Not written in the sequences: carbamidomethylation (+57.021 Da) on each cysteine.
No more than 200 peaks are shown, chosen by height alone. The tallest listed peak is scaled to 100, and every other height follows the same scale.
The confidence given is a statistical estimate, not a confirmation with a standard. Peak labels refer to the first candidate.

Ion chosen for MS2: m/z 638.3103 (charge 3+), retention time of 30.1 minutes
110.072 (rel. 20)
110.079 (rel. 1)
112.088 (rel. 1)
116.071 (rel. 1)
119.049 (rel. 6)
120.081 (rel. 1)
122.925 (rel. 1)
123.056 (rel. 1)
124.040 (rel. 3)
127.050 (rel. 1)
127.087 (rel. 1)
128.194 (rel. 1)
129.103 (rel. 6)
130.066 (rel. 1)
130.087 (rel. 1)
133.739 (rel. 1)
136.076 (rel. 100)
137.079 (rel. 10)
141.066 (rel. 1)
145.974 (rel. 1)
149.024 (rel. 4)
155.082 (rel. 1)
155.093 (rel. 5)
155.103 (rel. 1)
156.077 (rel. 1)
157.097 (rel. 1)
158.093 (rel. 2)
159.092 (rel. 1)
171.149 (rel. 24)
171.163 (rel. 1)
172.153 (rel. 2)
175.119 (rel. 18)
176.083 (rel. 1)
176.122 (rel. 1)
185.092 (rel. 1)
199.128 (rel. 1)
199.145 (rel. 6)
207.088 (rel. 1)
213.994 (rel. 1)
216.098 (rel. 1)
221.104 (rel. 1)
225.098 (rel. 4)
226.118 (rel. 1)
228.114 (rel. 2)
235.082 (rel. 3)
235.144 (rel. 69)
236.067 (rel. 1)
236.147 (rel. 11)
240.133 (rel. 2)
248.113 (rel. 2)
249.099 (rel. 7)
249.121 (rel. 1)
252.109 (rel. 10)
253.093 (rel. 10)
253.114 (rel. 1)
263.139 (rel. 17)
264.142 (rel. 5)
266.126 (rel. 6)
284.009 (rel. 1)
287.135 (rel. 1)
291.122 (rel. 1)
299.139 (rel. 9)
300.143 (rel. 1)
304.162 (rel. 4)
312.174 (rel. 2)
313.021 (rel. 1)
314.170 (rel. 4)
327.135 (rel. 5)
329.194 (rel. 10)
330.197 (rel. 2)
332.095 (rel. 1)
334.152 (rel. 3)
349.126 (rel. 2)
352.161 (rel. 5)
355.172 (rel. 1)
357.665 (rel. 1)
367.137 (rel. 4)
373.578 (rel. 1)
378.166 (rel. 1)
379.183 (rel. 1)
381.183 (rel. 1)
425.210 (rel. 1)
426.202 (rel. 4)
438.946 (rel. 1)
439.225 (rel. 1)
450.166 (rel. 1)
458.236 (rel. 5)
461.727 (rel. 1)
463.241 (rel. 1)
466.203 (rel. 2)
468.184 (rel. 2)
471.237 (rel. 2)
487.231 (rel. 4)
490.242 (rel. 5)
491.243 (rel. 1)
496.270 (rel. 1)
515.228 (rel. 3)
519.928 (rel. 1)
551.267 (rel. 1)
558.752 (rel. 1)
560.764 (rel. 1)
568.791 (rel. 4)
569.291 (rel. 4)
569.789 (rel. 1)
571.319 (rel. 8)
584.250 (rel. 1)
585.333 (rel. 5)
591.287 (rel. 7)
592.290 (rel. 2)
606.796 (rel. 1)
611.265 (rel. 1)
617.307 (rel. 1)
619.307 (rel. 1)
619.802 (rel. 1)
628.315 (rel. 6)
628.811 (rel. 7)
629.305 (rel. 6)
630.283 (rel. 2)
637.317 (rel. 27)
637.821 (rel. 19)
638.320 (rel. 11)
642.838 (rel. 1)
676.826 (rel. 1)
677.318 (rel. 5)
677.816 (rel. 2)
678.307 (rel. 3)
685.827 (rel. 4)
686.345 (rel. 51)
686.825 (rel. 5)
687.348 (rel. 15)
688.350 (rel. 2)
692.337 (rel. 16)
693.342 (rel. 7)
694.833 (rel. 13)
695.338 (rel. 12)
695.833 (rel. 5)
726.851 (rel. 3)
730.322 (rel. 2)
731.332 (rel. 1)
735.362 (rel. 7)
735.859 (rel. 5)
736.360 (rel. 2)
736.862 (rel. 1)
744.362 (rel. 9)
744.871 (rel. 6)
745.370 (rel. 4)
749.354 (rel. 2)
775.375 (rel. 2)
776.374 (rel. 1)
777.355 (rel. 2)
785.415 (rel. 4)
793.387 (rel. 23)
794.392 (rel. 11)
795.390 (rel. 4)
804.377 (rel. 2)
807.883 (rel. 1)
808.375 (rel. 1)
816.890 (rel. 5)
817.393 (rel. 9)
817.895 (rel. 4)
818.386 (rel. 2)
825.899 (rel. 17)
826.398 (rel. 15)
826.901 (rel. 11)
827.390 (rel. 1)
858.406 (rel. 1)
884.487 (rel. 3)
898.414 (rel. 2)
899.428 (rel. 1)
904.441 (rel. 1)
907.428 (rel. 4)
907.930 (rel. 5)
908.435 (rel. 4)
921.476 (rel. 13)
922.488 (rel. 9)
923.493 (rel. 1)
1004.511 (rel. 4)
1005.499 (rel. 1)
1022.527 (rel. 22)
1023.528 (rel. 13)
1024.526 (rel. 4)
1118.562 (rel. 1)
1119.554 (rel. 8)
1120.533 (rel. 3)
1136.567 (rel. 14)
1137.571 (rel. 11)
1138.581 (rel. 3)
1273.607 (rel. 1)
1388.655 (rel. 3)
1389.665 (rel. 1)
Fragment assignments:
175.119 → y1 +R
304.162 → y2 +E
490.242 → y3 +W
591.287 → y4 +T
692.337 → y5 +T
793.387 → y6 +T
921.476 → y7 +K
1022.527 → y8 +T
1136.567 → y9 +N
568.791 → y9++
1388.655 → y11 +DH
694.833 → y11++
744.362 → y12++ +V
825.899 → y13++ +Y
907.428 → y14++ +Y
263.139 → b2 +VY
426.202 → b3 +Y
777.355 → b6 +VDH
1120.533 → b9 +NTK
158.093 → y1-NH3
287.135 → y2-NH3
775.375 → y6-H2O
1004.511 → y8-H2O
1005.499 → y8-NH3
1118.562 → y9-H2O
1119.554 → y9-NH3
628.315 → y10-H2O++
628.811 → y10-NH3++
685.827 → y11-H2O++
735.362 → y12-H2O++
816.890 → y13-H2O++
817.393 → y13-NH3++
898.414 → y14-H2O++
235.144 → a2
216.098 → internal-NT
225.098 → internal-DH-CO
252.109 → internal-HN
253.093 → internal-DH
299.139 → internal-YY-CO
327.135 → internal-YY
352.161 → internal-VDH
367.137 → internal-DHN
378.166 → internal-YVD
466.203 → internal-VDHN
468.184 → internal-DHNT
515.228 → internal-YVDH
110.072 → immonium H
112.088 → immonium R-NH3
136.076 → immonium Y
159.092 → immonium W
137.079 → immonium Y isotope
176.122 → y1 isotope
236.147 → a2 isotope
253.114 → internal-HN isotope
264.142 → b2 isotope
300.143 → internal-YY-CO isotope
491.243 → y3 isotope
569.291 → y9++ isotope
569.789 → y9++ 2nd isotope
592.290 → y4 isotope
693.342 → y5 isotope
695.338 → y11++ isotope
695.833 → y11++ 2nd isotope
735.859 → y12-H2O++ isotope
736.360 → y12-H2O++ 2nd isotope
736.862 → y12-H2O++ 3rd isotope
776.374 → y6-H2O isotope
794.392 → y6 isotope
795.390 → y6 2nd isotope
817.895 → y13-NH3++ isotope
826.398 → y13++ isotope
826.901 → y13++ 2nd isotope
907.930 → y14++ isotope
908.435 → y14++ 2nd isotope
922.488 → y7 isotope
923.493 → y7 2nd isotope
1023.528 → y8 isotope
1024.526 → y8 2nd isotope
1137.571 → y9 isotope
1138.581 → y9 2nd isotope
1389.665 → y11 isotope
Proposed peptides:
1. VYYVDHNTKTTTWER (confidence 99%)
Elemental formula: C86H125N23O27 | Mass error: -1.3 ppm | Cleavages seen: 13 of 14 | Source protein: NEDD4-like E3 ubiquitin-protein ligase WWP2 (WWP2, O00308) | Residues: 316-330 | Species: Homo sapiens | Observed mass: 1911.909 Da | Stretches of unproven order: D5-H6

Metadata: The analysed material came from Homo sapiens. Protease used: trypsin. Fragmentation mode: HCD.